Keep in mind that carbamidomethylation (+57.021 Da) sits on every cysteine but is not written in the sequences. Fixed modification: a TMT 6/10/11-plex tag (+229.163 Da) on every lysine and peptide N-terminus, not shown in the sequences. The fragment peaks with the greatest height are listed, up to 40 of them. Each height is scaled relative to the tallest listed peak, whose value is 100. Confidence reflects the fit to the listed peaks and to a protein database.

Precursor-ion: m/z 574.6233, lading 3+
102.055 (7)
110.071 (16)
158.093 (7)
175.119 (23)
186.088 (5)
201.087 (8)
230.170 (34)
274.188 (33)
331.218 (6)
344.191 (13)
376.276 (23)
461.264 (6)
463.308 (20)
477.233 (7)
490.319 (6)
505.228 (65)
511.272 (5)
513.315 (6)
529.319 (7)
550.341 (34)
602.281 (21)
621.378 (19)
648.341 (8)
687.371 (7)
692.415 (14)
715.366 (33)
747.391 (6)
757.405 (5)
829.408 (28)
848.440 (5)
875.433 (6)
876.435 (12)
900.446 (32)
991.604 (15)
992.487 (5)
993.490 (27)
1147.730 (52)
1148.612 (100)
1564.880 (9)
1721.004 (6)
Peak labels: 376.28: y1 | 331.22: b1 | 648.34: b4 | 102.06: E immonium | 110.07: H immonium | 230.17: tag ion
Peptide matches:
* TTESHMDWEK (probable)
PTMs: only the fixed ones
Formula: C69[13C]8H118N16[15N]2O24S
Theoretical neutral mass: 1720.8496 Da
Error: -0.9 ppm
Explained intensity: 13%
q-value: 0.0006
From protein: Nucleolar transcription factor 1 (UBTF, P17480)
Position in protein: 48-57
Species: Homo sapiens
Order not fixed by the main ion series: T2-S4, H5-E9

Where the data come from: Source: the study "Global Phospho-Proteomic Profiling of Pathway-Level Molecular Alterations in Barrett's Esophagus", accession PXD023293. organism=Homo sapiens. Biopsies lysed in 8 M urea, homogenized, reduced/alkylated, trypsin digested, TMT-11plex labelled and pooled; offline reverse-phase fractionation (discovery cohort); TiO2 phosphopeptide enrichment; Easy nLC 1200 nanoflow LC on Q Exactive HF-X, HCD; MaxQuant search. Enzyme: trypsin. Run on Q Exactive HF-X. Processing: isotope clusters collapsed and converted to charge 1; other peaks left as measured.